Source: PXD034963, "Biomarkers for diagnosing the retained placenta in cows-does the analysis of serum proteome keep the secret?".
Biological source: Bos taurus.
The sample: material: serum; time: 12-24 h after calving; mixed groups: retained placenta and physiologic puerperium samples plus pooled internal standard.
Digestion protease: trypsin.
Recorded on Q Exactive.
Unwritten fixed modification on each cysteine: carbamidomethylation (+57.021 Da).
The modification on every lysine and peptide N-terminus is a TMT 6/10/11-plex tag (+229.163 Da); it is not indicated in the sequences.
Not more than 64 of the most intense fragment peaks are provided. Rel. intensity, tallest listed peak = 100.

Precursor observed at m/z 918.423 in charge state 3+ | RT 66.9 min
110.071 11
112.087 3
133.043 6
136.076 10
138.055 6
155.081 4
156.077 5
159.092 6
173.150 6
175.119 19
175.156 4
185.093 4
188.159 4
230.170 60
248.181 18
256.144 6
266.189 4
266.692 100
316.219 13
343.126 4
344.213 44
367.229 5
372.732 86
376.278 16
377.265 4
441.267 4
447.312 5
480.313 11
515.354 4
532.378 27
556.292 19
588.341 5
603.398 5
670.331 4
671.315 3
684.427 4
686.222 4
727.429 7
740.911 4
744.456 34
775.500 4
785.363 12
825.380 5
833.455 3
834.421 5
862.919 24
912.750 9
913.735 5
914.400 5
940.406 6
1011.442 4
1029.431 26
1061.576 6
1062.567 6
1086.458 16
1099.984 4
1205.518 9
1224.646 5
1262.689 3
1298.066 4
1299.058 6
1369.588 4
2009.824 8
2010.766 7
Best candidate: NPDNDEN[+0.9840]GPWCYTTDPDKR
Posterior probability: 0.99
PTMs: deamidation on N7 | Intensity explained: 74% | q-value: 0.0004 | Precursor neutral mass: 2752.247 Da
Peak assignments:
imm(R-17) 112.087
imm(C(cam)) 133.043
imm(Y) 136.076
internal GP 155.081
imm(W) 159.092
y1 175.119
cleaved tag 230.170
y2^2+ 266.692
a1 316.219
b1 344.213
y4^2+ 372.732
b2 441.267
y2-17 515.354
y2 532.378
b3 556.292
b4 670.331
internal PDNDEN[+0.9840] 686.222
y4-17 727.429
y4 744.456
b5 785.363
y12^2+ 862.919
prec-17^3+ 912.750
b6 914.400
b7 1029.431
y7 1061.576
b8 1086.458
y18^2+ 1205.518
y8 1224.646
b10 1369.588
b15 2009.824